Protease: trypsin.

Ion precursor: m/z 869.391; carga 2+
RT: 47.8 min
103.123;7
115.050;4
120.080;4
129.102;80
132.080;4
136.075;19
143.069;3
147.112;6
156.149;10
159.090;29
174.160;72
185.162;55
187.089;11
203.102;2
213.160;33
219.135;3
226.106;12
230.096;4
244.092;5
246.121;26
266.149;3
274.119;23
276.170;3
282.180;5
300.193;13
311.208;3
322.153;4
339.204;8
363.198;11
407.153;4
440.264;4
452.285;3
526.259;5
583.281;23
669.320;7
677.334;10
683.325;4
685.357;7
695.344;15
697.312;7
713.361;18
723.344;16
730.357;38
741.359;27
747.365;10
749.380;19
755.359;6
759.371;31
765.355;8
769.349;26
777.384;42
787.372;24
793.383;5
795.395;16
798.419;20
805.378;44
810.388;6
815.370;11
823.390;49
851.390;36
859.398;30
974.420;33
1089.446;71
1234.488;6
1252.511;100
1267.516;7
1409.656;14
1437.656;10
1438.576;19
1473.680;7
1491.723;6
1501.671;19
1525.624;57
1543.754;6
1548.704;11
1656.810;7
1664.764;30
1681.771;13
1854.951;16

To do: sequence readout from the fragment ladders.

Converting the precursor at m/z 869.391 (2+) to neutral mass gives 1736.767 Da.

y series, read from the C-terminus, beginning at water plus a proton (19.018):
y2 276.170: +257.152 = perhaps E + K, or R + T (order unknown)
y3 363.198: +87.028 = S
y4 526.259: +163.061 = Y
y5 583.281: +57.022 = G
y6 730.357: +147.076 = F
y7 859.398: +129.041 = E
y8 974.420: +115.022 = maybe D
y9 1089.446: +115.026 = D
y10 1252.511: +163.065 = Y
y11 1438.576: +186.065 = W
y12 1525.624: +87.048 = S
Last y ion to MH+: 212.15 = perhaps L/I + V (order unknown)

b-ion series, N-terminus onward, starting at 1.007 (a proton):
b2 213.160: +212.153 = perhaps L/I + V (order unknown)
b3 300.193: +87.033 = S

Putting the steps together: <gap 212.153>SWYD<gap 115.022>EFGYS<gap 257.152>. This is not a full sequence.

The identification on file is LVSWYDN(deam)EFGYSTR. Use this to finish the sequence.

212.153 Da is LV, whose residues add up to 212.152.
115.022 Da is N(deam), whose residues add up to 115.027.
257.152 Da is TR, whose residues add up to 257.149.
Total: 1736.768 Da calculated, 1736.767 Da from the precursor.

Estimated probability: 99%
Explained peaks: 1252.511 is y10, 1089.446 is y9, 1525.624 is y12, 185.162 is a2, 730.357 is y6, 974.420 is y8, 213.160 is b2, 859.398 is y7, 159.090 is Imm-W, 583.281 is y5, 136.075 is Imm-Y, 1438.576 is y11, 300.193 is b3, 363.198 is y3, 1234.488 is y10-H2O, 282.180 is b3-H2O, 526.259 is y4, 120.080 is Imm-F, 276.170 is y2